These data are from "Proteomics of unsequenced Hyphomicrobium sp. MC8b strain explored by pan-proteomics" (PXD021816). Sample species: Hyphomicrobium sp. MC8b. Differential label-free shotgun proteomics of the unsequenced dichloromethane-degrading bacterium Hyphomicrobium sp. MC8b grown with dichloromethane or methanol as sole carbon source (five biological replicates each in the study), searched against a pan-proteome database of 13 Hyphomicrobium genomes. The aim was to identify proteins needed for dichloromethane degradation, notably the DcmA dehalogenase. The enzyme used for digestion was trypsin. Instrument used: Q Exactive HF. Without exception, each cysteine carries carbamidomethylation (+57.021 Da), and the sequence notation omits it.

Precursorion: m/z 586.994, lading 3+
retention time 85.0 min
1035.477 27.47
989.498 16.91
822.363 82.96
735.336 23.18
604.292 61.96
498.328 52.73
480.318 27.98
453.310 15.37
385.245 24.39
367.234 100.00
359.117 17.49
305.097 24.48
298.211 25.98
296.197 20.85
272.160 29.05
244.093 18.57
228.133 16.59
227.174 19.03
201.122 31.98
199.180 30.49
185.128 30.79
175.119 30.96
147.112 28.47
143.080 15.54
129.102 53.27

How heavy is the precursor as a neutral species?
A neutral mass of 1757.960 Da follows from (m/z − 1.00728) × 3.

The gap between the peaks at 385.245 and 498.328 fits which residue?
With a residue mass of 113.084, leucine or isoleucine (L/I) matches the gap of 113.083.

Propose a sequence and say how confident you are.
LSLALLIGGVSMDDQVK, near certain, 99%

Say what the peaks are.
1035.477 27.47 y10
989.498 16.91 n/a
822.363 82.96 y7
735.336 23.18 y6
604.292 61.96 y5
498.328 52.73 b5
480.318 27.98 b5-H2O
453.310 15.37 n/a
385.245 24.39 b4
367.234 100.00 b4-H2O
359.117 17.49 internal DDQ
305.097 24.48 n/a
298.211 25.98 internal LAL
296.197 20.85 b3-H2O
272.160 29.05 internal SLA
244.093 18.57 internal DQ
228.133 16.59 internal QV
227.174 19.03 internal LL
201.122 31.98 b2
199.180 30.49 internal LL-CO
185.128 30.79 internal LA
175.119 30.96 n/a
147.112 28.47 y1
143.080 15.54 n/a
129.102 53.27 y1-H2O

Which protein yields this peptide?
DEAD-box ATP-dependent RNA helicase RhpA (HYPDE_35323, N0BE01, Hyphomicrobium denitrificans), residues 104 to 120.

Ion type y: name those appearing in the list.
y1, y5, y6, y7 and y10.

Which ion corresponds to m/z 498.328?
The peak at m/z 498.328 belongs to b5, i.e. the first 5 residues (LSLAL), charge 1+.

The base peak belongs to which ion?
m/z 367.234 is labelled b4-H2O, which refers to the first 4 residues (LSLA), charge 1+ after loss of water.